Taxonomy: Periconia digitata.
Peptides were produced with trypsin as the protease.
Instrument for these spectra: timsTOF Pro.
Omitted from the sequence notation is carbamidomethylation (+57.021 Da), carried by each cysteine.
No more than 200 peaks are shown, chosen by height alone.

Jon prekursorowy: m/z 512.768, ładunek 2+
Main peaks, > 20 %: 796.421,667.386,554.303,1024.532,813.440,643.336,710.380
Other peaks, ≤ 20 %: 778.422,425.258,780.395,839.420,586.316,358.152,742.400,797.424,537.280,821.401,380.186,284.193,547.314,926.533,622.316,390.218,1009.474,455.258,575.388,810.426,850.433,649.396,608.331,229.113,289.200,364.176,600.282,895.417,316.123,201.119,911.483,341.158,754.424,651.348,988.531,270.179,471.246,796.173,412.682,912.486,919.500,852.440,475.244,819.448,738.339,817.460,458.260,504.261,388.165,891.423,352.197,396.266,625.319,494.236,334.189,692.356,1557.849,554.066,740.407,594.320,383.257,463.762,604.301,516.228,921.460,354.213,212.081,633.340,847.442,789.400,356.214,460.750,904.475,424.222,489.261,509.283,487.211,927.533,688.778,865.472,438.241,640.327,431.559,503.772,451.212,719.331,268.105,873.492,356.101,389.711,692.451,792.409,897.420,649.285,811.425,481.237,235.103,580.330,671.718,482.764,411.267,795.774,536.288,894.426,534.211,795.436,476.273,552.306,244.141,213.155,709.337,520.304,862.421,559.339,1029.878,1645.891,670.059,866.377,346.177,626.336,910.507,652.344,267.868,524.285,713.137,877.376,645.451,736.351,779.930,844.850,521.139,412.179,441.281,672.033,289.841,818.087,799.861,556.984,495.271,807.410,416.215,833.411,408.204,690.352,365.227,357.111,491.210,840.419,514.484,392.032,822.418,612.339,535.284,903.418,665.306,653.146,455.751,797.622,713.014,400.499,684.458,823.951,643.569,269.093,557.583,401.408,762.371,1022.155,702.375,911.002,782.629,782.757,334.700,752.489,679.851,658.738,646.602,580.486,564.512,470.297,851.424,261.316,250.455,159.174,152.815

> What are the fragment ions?
425.26 y3 +HLR, 554.30 y4 +E, 667.39 y5 +I, 796.42 y6 +E, 455.26 y7²⁺ +L, 229.11 b2 +DL, 358.15 b3 +E, 471.25 b4 +I, 600.28 b5 +E, 850.43 b7 +HL, 536.29 y4-H2O, 537.28 y4-NH3, 778.42 y6-H2O, 389.71 y6-H2O²⁺, 719.33 b6-H2O, 201.12 a2, 503.77 parent-H2O²⁺, 504.26 parent-NH3²⁺, 1024.53 parent, 356.21 internal LEI, 797.42 y6 13C

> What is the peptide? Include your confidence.
1. DLEIEHLR (confidence 99%)
Looks chimeric with: VLAVGPGGLDK/2 at m/z 513.29, with 284.19 b3, 489.26 y5, 586.32 y6, 643.34 y7, 742.40 y8, 813.44 y9